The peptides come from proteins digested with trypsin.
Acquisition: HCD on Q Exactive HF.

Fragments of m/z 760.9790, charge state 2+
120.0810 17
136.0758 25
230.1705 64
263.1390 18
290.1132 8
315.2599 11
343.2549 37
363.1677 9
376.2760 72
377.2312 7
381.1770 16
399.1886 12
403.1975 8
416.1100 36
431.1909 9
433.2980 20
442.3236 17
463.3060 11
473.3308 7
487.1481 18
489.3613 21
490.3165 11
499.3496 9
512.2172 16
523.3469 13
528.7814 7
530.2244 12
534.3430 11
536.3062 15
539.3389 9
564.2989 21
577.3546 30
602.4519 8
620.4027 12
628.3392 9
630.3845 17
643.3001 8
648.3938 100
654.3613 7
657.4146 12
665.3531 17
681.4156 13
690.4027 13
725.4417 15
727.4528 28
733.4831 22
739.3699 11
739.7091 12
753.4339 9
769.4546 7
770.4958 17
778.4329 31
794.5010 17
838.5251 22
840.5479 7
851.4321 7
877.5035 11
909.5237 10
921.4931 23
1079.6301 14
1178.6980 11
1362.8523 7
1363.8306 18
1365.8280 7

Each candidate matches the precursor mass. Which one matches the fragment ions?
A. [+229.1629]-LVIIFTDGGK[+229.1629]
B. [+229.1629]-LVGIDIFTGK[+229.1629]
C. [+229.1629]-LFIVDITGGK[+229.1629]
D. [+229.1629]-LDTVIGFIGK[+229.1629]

The answer is B. The counts of b and y ions that match are 7 for A, 13 for B, 5 for C and 4 for D.

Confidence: almost certain, 99%
Labelled peaks:
F immonium 120.08
tag ion 230.17
a1 315.26
b1 343.25
y1 376.28
y2 433.30
b2 442.32
b3 499.35
y3 534.34
y4 681.42
b5 727.45
y5 794.50
b6 840.55
y6 909.52
y8 1079.63
y9 1178.70